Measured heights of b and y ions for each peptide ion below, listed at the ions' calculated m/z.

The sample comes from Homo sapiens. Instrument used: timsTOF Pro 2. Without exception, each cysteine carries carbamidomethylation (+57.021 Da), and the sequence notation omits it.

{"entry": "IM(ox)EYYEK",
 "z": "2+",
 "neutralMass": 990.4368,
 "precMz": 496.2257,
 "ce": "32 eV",
 "peakList": [[261.1267, 45, "b2+"], [276.1554, 62, "y2+"], [390.1693, 37, "b3+"], [439.2187, 100, "y3+"], [553.2327, 73, "b4+"], [602.2820, 42, "y4+"], [731.3246, 98, "y5+"], [845.3386, 30, "b6+"], [878.3600, 49, "y6+"]]}

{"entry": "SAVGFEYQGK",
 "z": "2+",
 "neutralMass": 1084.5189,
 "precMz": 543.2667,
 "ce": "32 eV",
 "peakList": [[315.1663, 63, "b4+"], [332.1928, 46, "y3+"], [495.2562, 20, "y4+"], [591.2773, 19, "b6+"], [624.2988, 34, "y5+"], [771.3672, 33, "y6+"], [828.3887, 100, "y7+"], [927.4570, 70, "y8+"]]}

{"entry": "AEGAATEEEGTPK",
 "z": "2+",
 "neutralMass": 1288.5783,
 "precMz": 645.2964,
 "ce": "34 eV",
 "peakList": [[201.0870, 45, "b2+"], [258.1085, 87, "b3+"], [329.1456, 84, "b4+"], [660.3199, 91, "y6+"], [789.3625, 66, "y7+"], [890.4102, 100, "y8+"], [961.4473, 98, "y9+"], [1032.4844, 10, "y10+"], [1089.5059, 97, "y11+"]]}

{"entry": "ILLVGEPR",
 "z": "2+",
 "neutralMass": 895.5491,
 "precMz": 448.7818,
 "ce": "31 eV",
 "peakList": [[227.1754, 34, "b2+"], [272.1717, 52, "y2+"], [340.2595, 25, "b3+"], [401.2143, 40, "y3+"], [458.2358, 61, "y4+"], [557.3042, 74, "y5+"], [670.3882, 100, "y6+"], [783.4723, 44, "y7+"]]}

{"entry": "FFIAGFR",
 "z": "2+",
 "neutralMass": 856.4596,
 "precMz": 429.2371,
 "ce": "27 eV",
 "peakList": [[295.1441, 23, "b2+"], [322.1874, 35, "y2+"], [379.2088, 20, "y3+"], [450.2459, 73, "y4+"], [479.2653, 21, "b4+"], [563.3300, 100, "y5+"], [710.3984, 92, "y6+"]]}

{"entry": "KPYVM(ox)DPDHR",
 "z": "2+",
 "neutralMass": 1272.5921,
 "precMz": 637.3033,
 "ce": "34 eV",
 "peakList": [[312.1779, 70, "y2+"], [524.2576, 100, "y4+"], [635.3221, 45, "b5+"], [750.3491, 20, "b6+"], [885.3883, 74, "y7+"], [962.4288, 61, "b8+"], [1048.4517, 50, "y8+"], [1099.4877, 55, "b9+"], [1145.5044, 99, "y9+"]]}

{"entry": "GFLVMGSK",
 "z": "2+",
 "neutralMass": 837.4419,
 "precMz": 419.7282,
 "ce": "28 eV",
 "peakList": [[417.2496, 38, "b4+"], [422.2068, 100, "y4+"], [521.2752, 62, "y5+"], [634.3593, 96, "y6+"], [692.3436, 68, "b7+"], [781.4277, 62, "y7+"]]}